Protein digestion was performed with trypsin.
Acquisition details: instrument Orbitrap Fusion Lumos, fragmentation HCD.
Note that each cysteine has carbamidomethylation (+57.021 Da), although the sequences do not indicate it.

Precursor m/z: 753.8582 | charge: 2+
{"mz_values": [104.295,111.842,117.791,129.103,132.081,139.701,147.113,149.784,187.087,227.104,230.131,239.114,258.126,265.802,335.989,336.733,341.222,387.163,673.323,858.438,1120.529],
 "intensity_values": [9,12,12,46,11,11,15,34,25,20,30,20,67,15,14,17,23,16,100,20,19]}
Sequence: AWEFDGKPEENGK
ID confidence: probable
Next best: none close
Modifications: none
Calculated mass: 1505.6787 Da
Intensity explained: 62%
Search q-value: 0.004
Order taken from the database: A1-W2, F4-D5, G6-K7, P8-G12
Peak labels: y(1)-H2O (129.10), y(1) (147.11), internal PE (227.10), a(2) (230.13), b(2) (258.13), b(3) (387.16), y(6) (673.32), y(8) (858.44), y(10) (1120.53)